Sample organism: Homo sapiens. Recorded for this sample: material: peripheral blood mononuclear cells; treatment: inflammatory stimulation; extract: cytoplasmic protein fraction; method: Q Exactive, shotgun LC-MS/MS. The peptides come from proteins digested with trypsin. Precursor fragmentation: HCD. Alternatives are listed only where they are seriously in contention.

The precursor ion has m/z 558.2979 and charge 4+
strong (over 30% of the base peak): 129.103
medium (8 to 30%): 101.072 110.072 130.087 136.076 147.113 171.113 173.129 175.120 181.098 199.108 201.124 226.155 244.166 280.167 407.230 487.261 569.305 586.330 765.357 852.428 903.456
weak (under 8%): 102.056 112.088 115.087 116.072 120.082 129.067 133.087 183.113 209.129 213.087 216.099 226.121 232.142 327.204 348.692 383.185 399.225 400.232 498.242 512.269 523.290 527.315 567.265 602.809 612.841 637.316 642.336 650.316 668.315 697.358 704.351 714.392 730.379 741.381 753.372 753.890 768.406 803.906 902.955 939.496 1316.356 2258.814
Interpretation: KPTVTPTVNRENKPTC(cam)YPK
Confidence: high
Close rivals: -
Mods: carbamidomethylation on C16
Chemical formula: C97H160N28O30S
Calculated mass: 2229.1576 Da
Mass error: +2.2 ppm
Bonds covered: 12 of 18
Source protein: Ubiquitin carboxyl-terminal hydrolase 8 (USP8, P40818)
Position in protein: 733-751
Organism: Homo sapiens
Precursor neutral mass: 2229.162 Da
Stretches of unproven order: K1-P2, V8-K13
Fragment annotation:
* 147.11 = y1 +K
* 244.17 = y2 +P
* 407.23 = y3 +Y
* 567.27 = y4 +C(cam)
* 668.32 = y5 +T
* 765.36 = y6 +P
* 383.19 = y6++
* 753.37 = y12++
* 803.91 = y13++ +T
* 852.43 = y14++ +P
* 902.96 = y15++ +T
* 226.16 = b2 +KP
* 327.20 = b3 +T
* 527.32 = b5 +VT
* 129.10 = y1-H2O
* 130.09 = y1-NH3
* 209.13 = b2-NH3
* 399.23 = int PTVT
* 102.06 = E immonium
* 112.09 = R-NH3 immonium
* 136.08 = Y immonium